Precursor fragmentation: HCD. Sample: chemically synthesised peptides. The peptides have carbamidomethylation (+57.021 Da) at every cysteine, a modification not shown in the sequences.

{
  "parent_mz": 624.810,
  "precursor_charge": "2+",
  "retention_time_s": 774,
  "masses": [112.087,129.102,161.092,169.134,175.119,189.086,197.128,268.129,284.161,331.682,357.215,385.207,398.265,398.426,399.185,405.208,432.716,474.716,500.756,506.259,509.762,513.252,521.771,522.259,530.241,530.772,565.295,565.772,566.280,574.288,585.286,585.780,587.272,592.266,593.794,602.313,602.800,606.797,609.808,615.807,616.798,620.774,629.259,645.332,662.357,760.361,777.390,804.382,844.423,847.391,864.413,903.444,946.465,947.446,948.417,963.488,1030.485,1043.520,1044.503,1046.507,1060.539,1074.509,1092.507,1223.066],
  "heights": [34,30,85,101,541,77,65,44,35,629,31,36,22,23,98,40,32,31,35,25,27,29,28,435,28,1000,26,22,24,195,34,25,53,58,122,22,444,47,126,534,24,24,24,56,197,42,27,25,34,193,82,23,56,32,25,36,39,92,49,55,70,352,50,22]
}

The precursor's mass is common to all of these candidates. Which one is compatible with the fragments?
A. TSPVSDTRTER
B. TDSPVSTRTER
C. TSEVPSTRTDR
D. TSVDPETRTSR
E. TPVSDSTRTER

A fits best. Number of matched b and y ions: 16 for A, 8 for B, 6 for C, 6 for D and 11 for E.

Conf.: firm, 99%
Matched peaks:
mz,ion
112.09,imm R-NH3
161.09,a2
169.13,int PV-CO
175.12,y1
189.09,b2
197.13,int PV
268.13,b3-H2O
284.16,int SPV
331.68,y5²⁺
357.22,a4
385.21,b4
399.19,int PVSD
405.21,y3
432.72,y7²⁺
521.77,y9-H2O²⁺
522.26,y9-NH3²⁺
530.77,y9²⁺
565.77,y10-NH3²⁺
574.29,y10²⁺
587.27,b6
615.81,parent-H2O²⁺
645.33,y5-NH3
662.36,y5
760.36,y6-NH3
777.39,y6
844.42,b8
847.39,y7-NH3
864.41,y7
946.47,y8-NH3
963.49,y8
1043.52,y9-NH3
1046.51,a10
1060.54,y9
1074.51,b10